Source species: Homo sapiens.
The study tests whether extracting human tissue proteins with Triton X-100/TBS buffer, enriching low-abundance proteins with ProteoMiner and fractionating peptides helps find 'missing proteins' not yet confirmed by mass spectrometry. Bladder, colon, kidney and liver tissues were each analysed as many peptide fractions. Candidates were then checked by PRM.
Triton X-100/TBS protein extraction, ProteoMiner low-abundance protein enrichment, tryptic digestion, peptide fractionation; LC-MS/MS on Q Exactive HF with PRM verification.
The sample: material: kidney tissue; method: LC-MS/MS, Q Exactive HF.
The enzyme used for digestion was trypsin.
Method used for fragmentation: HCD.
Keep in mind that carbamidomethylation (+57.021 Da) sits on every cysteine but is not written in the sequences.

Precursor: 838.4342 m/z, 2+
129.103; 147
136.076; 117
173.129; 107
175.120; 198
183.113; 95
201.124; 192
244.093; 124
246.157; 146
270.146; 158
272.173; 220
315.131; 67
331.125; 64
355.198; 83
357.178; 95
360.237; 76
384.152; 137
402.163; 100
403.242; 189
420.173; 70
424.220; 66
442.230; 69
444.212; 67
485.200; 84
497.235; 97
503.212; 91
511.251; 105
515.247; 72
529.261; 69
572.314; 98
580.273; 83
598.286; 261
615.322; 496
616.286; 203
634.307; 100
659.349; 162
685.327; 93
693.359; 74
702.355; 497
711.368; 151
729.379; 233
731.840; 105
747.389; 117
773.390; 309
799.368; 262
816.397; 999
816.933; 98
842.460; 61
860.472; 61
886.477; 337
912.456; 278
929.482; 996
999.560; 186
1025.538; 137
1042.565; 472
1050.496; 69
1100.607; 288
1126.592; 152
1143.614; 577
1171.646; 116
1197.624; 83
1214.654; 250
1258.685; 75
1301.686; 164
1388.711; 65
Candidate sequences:
* LSSSSATLLNSPDR(cit)AR (high)
PTMs: citrullination on R14; Chemical formula: C68H118N22O27; Theoretical neutral mass: 1674.8537 Da; Precursor error: +0.1 ppm; Matched intensity: 64%; Bond coverage: 13 of 15; Species: Homo sapiens; Neutral mass: 1674.854 Da; Residues whose order the peaks leave open: L1-S2, P12-D13
Ions assigned: 173.129 [a2], 175.120 [y1], 183.113 [b2-H2O], 201.124 [b2], 246.157 [y2], 270.146 [b3-H2O], 357.178 [b4-H2O], 403.242 [y3], 444.212 [b5-H2O], 515.247 [b6-H2O], 572.314 [y10²⁺], 615.322 [y5], 634.307 [b7], 685.327 [y6-NH3], 702.355 [y6], 729.379 [b8-H2O], 747.389 [b8], 799.368 [y7-NH3], 816.397 [y7], 842.460 [b9-H2O], 860.472 [b9], 912.456 [y8-NH3], 929.482 [y8], 1025.538 [y9-NH3], 1042.565 [y9], 1126.592 [y10-NH3], 1143.614 [y10], 1197.624 [y11-NH3], 1214.654 [y11], 1301.686 [y12], 1388.711 [y13]